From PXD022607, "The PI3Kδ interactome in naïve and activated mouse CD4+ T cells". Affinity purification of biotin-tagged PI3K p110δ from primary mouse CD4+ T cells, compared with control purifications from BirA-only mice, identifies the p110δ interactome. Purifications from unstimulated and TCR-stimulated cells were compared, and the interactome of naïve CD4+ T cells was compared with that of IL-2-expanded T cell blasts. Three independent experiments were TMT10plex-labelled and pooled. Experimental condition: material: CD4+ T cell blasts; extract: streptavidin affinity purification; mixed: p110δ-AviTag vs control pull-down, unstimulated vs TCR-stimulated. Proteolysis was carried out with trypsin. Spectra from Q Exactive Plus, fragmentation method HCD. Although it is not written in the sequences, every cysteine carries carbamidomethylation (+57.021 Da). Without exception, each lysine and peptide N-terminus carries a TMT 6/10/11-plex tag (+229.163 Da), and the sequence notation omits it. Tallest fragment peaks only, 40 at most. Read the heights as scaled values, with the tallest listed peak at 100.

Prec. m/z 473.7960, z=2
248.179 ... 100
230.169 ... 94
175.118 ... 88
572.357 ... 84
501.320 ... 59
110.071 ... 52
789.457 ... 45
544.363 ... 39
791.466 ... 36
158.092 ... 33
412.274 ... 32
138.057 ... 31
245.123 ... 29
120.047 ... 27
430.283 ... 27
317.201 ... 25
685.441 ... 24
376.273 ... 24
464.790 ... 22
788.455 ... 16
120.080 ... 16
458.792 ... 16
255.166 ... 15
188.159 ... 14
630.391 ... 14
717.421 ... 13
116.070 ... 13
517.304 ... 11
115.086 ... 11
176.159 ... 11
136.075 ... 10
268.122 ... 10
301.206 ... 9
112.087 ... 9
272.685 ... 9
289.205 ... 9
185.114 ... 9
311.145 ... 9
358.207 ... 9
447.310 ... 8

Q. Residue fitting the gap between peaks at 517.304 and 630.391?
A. That is a gap of 113.087, so it matches leucine or isoleucine (L/I) (residue mass 113.084).

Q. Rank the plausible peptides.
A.
#1 SLAALSR (very high, 99%)

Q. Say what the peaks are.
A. imm R-NH3 (112.09), y1-NH3 (158.09), y1 (175.12), tag ion (230.17), y2-NH3 (245.12), a1 (289.21), b1 (317.20), y3-NH3 (358.21), b2-H2O (412.27), b2 (430.28), p-H2O²⁺ (464.79), b3 (501.32), y5 (517.30), a4 (544.36), b4 (572.36), y6 (630.39), b5 (685.44)

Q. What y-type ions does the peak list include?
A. y1, y5 and y6.

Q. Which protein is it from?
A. tRNA-splicing endonuclease subunit Sen2 (Tsen2, Q6P7W5), residues 398 to 404.

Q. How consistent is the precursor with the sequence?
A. A theoretical m/z of 473.7978 puts the error at -3.8 ppm.

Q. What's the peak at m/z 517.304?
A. The annotation at m/z 517.304 is y5, which stands for the last 5 residues (AALSR), charge 1+.